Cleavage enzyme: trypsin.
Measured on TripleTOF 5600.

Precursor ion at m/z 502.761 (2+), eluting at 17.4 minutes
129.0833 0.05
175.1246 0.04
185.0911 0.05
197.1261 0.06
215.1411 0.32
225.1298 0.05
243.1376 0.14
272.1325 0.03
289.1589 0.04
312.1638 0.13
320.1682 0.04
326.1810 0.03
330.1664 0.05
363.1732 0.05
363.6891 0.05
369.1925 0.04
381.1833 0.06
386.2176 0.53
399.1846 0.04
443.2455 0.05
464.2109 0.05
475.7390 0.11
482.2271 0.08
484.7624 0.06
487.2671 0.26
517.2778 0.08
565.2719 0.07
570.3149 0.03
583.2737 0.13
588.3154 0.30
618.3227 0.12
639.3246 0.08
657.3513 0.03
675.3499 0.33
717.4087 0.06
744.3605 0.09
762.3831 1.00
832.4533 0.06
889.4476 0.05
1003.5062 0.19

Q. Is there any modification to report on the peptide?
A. None to report.

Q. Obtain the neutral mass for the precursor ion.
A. 1003.507 Da, calculated as (m/z − 1.00728) × 2.

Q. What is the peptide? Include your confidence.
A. ELSSTTPNR
Assignment confidence: 99%

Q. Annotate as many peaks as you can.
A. a2 at 215.1411 | b2-H2O at 225.1298 | b2 at 243.1376 | b3-H2O at 312.1638 | b3 at 330.1664 | y3-NH3 at 369.1925 | y3 at 386.2176 | b4-H2O at 399.1846 | y4 at 487.2671 | y5 at 588.3154 | y6 at 675.3499 | y7-H2O at 744.3605 | y7 at 762.3831

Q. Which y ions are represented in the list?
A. y3, y4, y5, y6 and y7.

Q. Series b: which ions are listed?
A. b2 and b3.

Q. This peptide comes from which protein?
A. HnRNP-like protein (At4g26650, Q9SU99), residues 194 to 202; number of other genes with the same peptide: 2.

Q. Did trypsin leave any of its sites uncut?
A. There are none.